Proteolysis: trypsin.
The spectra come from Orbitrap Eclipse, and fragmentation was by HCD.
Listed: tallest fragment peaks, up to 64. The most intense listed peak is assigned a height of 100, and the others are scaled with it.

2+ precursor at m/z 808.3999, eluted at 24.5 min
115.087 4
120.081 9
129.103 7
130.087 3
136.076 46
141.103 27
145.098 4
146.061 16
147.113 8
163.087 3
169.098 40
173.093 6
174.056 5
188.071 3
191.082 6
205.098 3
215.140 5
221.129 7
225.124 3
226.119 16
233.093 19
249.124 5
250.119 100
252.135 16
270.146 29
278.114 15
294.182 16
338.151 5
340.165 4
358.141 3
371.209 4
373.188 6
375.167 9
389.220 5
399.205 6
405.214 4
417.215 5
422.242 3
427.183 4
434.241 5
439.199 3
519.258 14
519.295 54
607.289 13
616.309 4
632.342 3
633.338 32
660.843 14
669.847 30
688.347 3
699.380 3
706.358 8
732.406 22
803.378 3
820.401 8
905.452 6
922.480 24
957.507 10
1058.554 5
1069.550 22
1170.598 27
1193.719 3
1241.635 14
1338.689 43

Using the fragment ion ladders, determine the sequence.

Charge 2+ and m/z 808.3999 put the neutral mass of the precursor at 1614.785 Da.

Take water plus a proton (19.018) as the start and read the y series from the C-terminus:
y1 147.113: +128.095 = K
y2 294.182: +147.069 = F
y3 422.242: +128.060 = Q
y4 519.295: +97.053 = P
y5 633.338: +114.043 = N
y6 732.406: +99.068 = V
y7 922.480: +190.074 = W(+3.99)
y8 1069.550: +147.070 = F
y9 1170.598: +101.048 = T
y10 1241.635: +71.037 = A
y11 1338.689: +97.054 = P
Subtract the last y ion from the whole peptide (MH+): 277.10 = a gap that could be N + Y

Reading the b ions from the N-terminus, with a proton (1.007) as the start:
b2 278.114: +277.107 = a gap that could be N + Y
b3 375.167: +97.053 = P

Sequence with mass gaps: [277.107 Da]PATFW[Trp->Kynurenin]VNPQFK.

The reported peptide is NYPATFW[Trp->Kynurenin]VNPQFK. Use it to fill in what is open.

277.107 = NY (calculated 277.106)
Whole peptide: calculated 1614.783 Da, measured 1614.785.

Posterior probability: 90%
Peak labels: y1 = 147.113, y2 = 294.182, y3 = 422.242, y4 = 519.295, y5 = 633.338, y6 = 732.406, y7 = 922.480, y8 = 1069.550, y9 = 1170.598, y10 = 1241.635, y11 = 1338.689, y11^2+ = 669.847, b2 = 278.114, b3 = 375.167, y1-H2O = 129.103, y1-NH3 = 130.087, y3-NH3 = 405.214, y5-NH3 = 616.309, y7-NH3 = 905.452, y11-H2O^2+ = 660.843, b3-NH3 = 358.141, a2 = 250.119, PA-CO internal = 141.103, AT-CO internal = 145.098, PA internal = 169.098, AT internal = 173.093, TF-CO internal = 221.129, PQ internal = 226.119, TF internal = 249.124, PAT-H2O internal = 252.135, PAT internal = 270.146, FW[Trp->Kynurenin] internal = 338.151, NPQ internal = 340.165, PQF internal = 373.188, PATF internal = 417.215, TFW[Trp->Kynurenin] internal = 439.199, PATFW[Trp->Kynurenin] internal = 607.289, PATFW[Trp->Kynurenin]V internal = 706.358, imm(F) = 120.081, imm(Y) = 136.076